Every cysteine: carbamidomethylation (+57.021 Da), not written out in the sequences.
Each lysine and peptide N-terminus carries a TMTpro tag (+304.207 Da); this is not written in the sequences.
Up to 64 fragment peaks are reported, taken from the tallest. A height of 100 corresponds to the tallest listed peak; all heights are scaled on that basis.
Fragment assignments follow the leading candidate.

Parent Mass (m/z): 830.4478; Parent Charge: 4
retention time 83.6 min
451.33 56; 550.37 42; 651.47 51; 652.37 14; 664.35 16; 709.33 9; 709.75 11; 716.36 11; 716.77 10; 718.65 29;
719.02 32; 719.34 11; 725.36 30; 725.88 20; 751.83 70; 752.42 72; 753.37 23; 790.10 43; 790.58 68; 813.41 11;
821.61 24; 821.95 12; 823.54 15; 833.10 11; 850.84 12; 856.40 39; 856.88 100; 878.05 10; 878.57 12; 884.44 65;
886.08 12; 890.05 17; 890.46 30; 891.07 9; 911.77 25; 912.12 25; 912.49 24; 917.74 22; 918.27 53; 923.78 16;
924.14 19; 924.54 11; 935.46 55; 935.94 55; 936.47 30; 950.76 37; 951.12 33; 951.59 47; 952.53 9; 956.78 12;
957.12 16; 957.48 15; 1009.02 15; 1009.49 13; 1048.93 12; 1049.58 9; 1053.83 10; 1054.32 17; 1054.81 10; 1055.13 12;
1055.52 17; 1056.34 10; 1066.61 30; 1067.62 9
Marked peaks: 451.33: y1 +K, 550.37: y2 +V, 651.47: y3 +T, 752.42: y4 +T, 823.54: y5 +A, 951.59: y6 +Q, 1066.61: y7 +D, 725.36: y10++ +FHV, 912.12: y13++ +EED, 664.35: b3 +PFD, 878.05: b10++, 935.94: b11++ +D, 1009.02: b12++ +F, 719.02: b13+++ +H, 751.83: b14+++ +V, 790.10: b15+++ +D, 1049.58: y7-NH3, 652.37: y3 13C, 753.37: y4 13C, 952.53: y6 13C, 1067.62: y7 13C
Rank 1: PFDVEATKEEDFHVDQATTVK [0.99]
PTMs: only the fixed ones; Calculated monoisotopic mass: 3317.7601 Da; Share of listed intensity explained: 40%; Cleavages seen: 13 of 20; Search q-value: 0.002

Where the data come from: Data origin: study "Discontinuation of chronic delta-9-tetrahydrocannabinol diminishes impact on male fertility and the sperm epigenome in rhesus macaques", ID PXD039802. Species of origin: Macaca mulatta. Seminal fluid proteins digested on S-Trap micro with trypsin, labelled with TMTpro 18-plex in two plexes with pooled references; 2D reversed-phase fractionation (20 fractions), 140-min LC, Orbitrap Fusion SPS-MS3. Experimental condition: run type: fraction series; material: seminal fluid; mixed conditions: pre-THC, moderate THC, heavy THC and post-discontinuation samples plus pooled reference. Proteolysis: trypsin. Mass spectrometer used: Orbitrap Fusion. MS2 resolution: low (0.5 m/z tolerance).